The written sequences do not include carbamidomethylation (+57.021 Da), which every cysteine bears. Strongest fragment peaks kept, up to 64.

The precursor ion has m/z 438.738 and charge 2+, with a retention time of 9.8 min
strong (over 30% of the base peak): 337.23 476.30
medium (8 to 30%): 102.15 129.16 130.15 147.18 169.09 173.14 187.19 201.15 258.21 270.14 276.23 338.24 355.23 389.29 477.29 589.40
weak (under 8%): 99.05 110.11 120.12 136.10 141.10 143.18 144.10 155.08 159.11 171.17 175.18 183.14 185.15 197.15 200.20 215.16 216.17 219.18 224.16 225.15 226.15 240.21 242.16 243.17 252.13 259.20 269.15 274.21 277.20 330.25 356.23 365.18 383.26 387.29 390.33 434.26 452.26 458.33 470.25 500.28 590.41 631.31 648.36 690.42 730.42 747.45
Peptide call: EGTISLEK
Confidence: 0.99
Mods: none
Calculated monoisotopic mass: 875.4600 Da
Intensity explained: 56%
Assignments:
* 476.30 = y4
* 276.23 = y2
* 477.29 = y4 iso1
* 147.18 = y1
* 258.21 = y2-H2O
* 129.16 = y1-H2O
* 589.40 = y5
* 389.29 = y3
* 187.19 = b2
* 169.09 = b2-H2O
* 102.15 = a1
* 270.14 = b3-H2O
* 590.41 = y5 iso1
* 747.45 = y7
* 690.42 = y6
* 458.33 = y4-H2O
* 390.33 = y3 iso1
* 383.26 = b4-H2O
* 470.25 = b5-H2O
* 159.11 = a2

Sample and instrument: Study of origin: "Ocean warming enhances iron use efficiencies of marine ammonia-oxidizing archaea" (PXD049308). Sample source (organism): Nitrosopumilus maritimus SCM1. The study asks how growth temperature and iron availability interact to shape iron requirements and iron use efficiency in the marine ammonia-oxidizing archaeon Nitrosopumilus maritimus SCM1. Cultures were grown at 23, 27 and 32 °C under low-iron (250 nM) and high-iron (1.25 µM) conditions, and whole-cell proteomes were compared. Recorded for this sample: strain: SCM1; material: whole cells; medium: trace metal clean medium with 1 mM ammonia. Digested with trypsin. The experiment used Orbitrap Fusion as its mass spectrometer. Expect fragment mass errors of up to 0.5 m/z.